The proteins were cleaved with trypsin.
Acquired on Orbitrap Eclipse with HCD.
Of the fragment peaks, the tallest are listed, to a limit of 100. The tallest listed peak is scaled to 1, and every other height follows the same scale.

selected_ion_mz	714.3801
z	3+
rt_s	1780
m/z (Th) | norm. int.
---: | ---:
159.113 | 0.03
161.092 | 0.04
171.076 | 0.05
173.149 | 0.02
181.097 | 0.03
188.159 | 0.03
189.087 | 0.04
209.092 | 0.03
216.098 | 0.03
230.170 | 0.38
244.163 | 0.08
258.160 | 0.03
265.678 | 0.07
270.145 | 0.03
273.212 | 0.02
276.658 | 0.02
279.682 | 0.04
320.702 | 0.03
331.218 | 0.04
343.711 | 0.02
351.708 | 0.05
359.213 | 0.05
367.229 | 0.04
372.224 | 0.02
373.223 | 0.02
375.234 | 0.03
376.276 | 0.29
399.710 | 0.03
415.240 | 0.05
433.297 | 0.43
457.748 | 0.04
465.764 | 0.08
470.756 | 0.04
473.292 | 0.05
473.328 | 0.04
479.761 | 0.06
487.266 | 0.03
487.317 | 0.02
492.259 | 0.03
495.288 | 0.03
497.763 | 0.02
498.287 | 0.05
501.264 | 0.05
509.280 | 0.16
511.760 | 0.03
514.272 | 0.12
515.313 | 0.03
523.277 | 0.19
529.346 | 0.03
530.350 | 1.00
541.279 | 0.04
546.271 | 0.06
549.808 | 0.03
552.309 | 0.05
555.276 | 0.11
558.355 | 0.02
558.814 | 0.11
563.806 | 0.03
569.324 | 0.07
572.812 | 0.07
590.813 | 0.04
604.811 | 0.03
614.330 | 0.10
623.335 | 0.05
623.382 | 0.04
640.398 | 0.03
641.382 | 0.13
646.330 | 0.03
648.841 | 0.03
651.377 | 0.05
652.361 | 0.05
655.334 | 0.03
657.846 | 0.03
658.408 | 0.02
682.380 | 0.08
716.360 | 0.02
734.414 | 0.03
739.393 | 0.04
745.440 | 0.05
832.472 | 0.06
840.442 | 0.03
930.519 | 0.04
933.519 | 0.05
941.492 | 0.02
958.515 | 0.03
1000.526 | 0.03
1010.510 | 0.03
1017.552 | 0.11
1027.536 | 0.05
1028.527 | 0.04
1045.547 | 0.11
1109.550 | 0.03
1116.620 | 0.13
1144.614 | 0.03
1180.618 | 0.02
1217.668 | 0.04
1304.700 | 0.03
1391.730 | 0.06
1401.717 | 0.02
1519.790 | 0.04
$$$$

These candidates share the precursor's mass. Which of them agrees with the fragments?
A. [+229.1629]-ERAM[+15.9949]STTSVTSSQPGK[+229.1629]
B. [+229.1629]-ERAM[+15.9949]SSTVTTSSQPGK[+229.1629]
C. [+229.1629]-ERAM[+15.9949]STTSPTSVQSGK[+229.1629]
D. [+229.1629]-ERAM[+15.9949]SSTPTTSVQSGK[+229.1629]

A fits best. Matching the b and y ions to the spectrum gives 17 for A, 14 for B, 8 for C and 5 for D.

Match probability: 0.99
Interpreted peaks: {"161.09": "ST-CO internal", "171.08": "ST-H2O internal", "189.09": "ST internal", "216.10": "SQ internal", "230.17": "tag ion", "258.16": "b2++", "265.68": "y3++", "331.22": "a1+", "359.21": "b1+", "373.22": "y5++", "376.28": "y1+", "433.30": "y2+", "487.32": "a2+", "498.29": "b2-NH3+", "511.76": "b7++", "515.31": "b2+", "530.35": "y3+", "546.27": "b8-H2O++", "555.28": "b8++", "558.36": "a3+", "569.32": "b3-NH3+", "604.81": "b9++", "640.40": "y4-H2O+", "641.38": "y4-NH3+", "646.33": "b10-H2O++", "652.36": "y11-H2O++", "655.33": "b10++", "658.41": "y4+", "716.36": "b4-NH3+", "745.44": "y5+", "832.47": "y6+", "933.52": "y7+", "958.52": "b7-CH4SO+", "1045.55": "b8-CH4SO+", "1109.55": "b8+", "1144.61": "b9-CH4SO+", "1304.70": "y11-NH3+", "1391.73": "y12-NH3+"}